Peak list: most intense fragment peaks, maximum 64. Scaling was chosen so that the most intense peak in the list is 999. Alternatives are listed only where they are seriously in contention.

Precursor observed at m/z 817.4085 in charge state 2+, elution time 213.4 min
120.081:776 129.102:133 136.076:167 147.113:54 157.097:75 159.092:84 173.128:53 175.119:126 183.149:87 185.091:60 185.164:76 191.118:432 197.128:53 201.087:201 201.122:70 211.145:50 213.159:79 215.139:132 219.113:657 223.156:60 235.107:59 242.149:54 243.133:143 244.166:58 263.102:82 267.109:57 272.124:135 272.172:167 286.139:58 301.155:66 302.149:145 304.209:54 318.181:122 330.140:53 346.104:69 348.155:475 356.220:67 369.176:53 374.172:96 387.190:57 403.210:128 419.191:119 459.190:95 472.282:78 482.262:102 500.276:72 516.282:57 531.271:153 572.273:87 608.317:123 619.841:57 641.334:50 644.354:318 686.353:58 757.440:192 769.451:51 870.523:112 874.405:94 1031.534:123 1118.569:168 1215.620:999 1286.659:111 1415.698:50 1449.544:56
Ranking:
1. FAEAPSC(cm)LIIQMPR: high, 99%
Modifications: carboxymethylation on C7; Error: +1.3 ppm; Measured neutral mass: 1632.802 Da; Order not shown by the fragments: F1-A2
Annotation: 1215.620 -> y10; 120.081 -> imm. F; 219.113 -> b2; 348.155 -> b3; 191.118 -> a2; 644.354 -> y5; 201.087 -> internal AE; 757.440 -> y6; 1118.569 -> y9; 272.172 -> y2; 531.271 -> y4; 272.124 -> internal AEA; 403.210 -> y3; 175.119 -> y1; 608.317 -> y10^2; 1031.534 -> y8; 419.191 -> b4; 870.523 -> y7; 1286.659 -> y11; 459.190 -> internal PSC(cm)L; 572.273 -> internal PSC(cm)LI; 157.097 -> internal PS-CO; 346.104 -> internal PSC(cm); 185.091 -> internal PS; 242.149 -> internal IQ; 369.176 -> internal AEAP; 1415.698 -> y12

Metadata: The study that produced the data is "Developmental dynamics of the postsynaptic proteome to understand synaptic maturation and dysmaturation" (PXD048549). Species listed for the study: Callithrix jacchus and Mus musculus. The sample: health: normal; time: adult; extract: postsynaptic density fraction. Digest: trypsin. MS2 spectra: HCD, acquired on Q Exactive HF-X.